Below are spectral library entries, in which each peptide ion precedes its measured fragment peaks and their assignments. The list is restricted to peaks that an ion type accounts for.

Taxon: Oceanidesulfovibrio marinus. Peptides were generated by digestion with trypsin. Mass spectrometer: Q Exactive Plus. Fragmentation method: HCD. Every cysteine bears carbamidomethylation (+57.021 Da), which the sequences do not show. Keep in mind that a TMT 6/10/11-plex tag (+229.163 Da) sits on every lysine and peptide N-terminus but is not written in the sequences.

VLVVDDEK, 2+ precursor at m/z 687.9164
230.170;999 intact tag
329.238;859 b1
442.322;657 b2
505.318;605 y2
541.390;481 b3
620.344;458 y3
1046.592;451 y7
376.275;378 y1
834.441;375 y5
301.243;370 a1
755.486;325 b5
870.513;316 b6
735.372;283 y4
933.508;265 y6
640.459;181 b4
999.559;97 b7
678.909;71 p-H2O 2+
513.395;56 a3
414.327;56 a2
487.308;31 y2-H2O
Posterior probability: 99%

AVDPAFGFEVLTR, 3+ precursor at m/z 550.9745
120.081;999 immonium F
515.302;474 b3
683.391;400 b5
821.451;251 y7
488.318;158 y4
617.361;157 y5
968.519;115 y8
175.119;100 y1
389.250;98 y3
177.102;90 internal FG-CO
764.429;82 y6
655.398;76 a5
205.097;74 internal FG
612.355;71 b4
400.275;64 b2
887.481;64 b7
230.170;57 intact tag
276.165;55 y2
277.118;41 internal FE
334.138;28 internal GFE
830.458;27 b6
301.207;27 b1
249.122;25 internal FE-CO
599.351;23 y5-H2O
259.140;20 y2-NH3
169.097;18 internal PA
372.223;17 y3-NH3
102.055;17 immonium E
342.200;17 internal EVL
372.280;16 a2
376.186;15 internal FEV
215.139;14 internal LT
229.118;13 internal EV
Posterior probability: 99%

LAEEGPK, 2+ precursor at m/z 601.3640
230.170;999 intact tag
376.275;387 y1
343.253;329 b1
530.350;317 y3
859.470;219 y6
592.359;185 p-H2O 2+
672.376;182 b4
315.259;171 a1
414.290;142 b2
543.333;130 b3
659.391;121 y4
473.328;120 y2
788.434;93 y5
729.400;82 b5
358.264;65 y1-H2O
644.383;57 a4
Posterior probability: 99%